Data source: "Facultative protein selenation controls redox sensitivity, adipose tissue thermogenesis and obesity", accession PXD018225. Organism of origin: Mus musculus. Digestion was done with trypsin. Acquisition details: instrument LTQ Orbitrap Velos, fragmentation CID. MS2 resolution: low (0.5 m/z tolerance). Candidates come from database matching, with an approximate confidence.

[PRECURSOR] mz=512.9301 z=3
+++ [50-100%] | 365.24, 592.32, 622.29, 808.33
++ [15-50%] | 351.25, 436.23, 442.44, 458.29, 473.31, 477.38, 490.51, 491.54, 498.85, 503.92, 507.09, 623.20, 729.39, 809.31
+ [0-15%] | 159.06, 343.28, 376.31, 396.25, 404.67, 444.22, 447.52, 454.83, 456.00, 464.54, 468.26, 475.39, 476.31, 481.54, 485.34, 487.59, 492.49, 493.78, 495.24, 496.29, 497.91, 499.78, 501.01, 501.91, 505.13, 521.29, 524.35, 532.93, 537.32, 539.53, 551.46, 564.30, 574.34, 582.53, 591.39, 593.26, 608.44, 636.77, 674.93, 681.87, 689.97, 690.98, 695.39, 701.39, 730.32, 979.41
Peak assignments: y3 +NFR 436.23, y4 +W 622.29, y5 +W 808.33, y5++ 404.67, y6++ +H 473.31, b3 +(tmt)-GFS 521.29, b4 +A 592.32, b5 +H 729.39, b5++ 365.24, b6++ +W 458.29, b7++ +W 551.46, b8++ +N 608.44, b9++ +F 681.87, b4-H2O 574.34, a4 564.30, precursor-H2O+++ 507.09, imm(W) 159.06, b4 isotope 593.26, y4 isotope 623.20, b5 isotope 730.32, y5 isotope 809.31
Assignment: (tmt)-GFSAHWWNFR, confident
Intensity explained: 59%
Cleavages seen: 7 of 9
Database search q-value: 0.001
Source protein: Fatty acid desaturase 3 (Fads3, Q9JJE7)
Position in protein: 213-222
Measured neutral mass: 1535.768 Da
Residues the ladder does not order: G1-S3